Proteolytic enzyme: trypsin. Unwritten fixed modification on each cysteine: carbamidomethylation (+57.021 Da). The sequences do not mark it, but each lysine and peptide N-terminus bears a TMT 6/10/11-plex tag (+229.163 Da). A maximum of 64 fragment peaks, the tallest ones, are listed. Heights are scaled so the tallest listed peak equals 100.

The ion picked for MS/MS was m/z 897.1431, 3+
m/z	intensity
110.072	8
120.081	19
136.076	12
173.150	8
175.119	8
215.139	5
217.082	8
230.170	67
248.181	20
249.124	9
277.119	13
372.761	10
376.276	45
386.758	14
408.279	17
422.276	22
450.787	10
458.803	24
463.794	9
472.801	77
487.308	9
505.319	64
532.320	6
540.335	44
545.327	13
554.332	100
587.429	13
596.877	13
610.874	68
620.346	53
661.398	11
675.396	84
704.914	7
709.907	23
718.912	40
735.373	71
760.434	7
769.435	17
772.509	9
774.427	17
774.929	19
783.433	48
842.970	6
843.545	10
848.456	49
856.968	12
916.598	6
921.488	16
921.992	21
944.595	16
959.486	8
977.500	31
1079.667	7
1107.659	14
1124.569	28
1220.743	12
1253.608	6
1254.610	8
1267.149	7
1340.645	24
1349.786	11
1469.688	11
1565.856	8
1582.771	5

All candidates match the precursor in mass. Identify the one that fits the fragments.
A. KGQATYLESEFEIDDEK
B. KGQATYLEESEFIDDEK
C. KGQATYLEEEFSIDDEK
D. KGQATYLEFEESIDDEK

A: KGQATYLESEFEIDDEK.

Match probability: 0.99
Peak assignments: 120.081 is immonium F; 136.076 is immonium Y; 217.082 is internal-ES; 230.170 is cleaved tag; 249.124 is internal-EF-CO; 277.119 is internal-EF; 376.276 is y1; 386.758 is b3++; 422.276 is b4++; 463.794 is b5-H2O++; 472.801 is b5++; 487.308 is y2-H2O; 505.319 is y2; 545.327 is b6-H2O++; 554.332 is b6++; 587.429 is b1; 610.874 is b7++; 620.346 is y3; 675.396 is b8++; 709.907 is b9-H2O++; 718.912 is b9++; 735.373 is y4; 772.509 is b3; 774.427 is b10-H2O++; 774.929 is b10-H2O++ M+1; 783.433 is b10++; 843.545 is b4; 848.456 is y5; 856.968 is b11++; 916.598 is a5; 921.488 is b12++; 921.992 is b12++ M+1; 944.595 is b5; 959.486 is y6-H2O; 977.500 is y6; 1079.667 is a6; 1107.659 is b6; 1124.569 is y7; 1220.743 is b7; 1253.608 is y8; 1254.610 is y8 M+1; 1340.645 is y9; 1349.786 is b8; 1469.688 is y10; 1565.856 is b10; 1582.771 is y11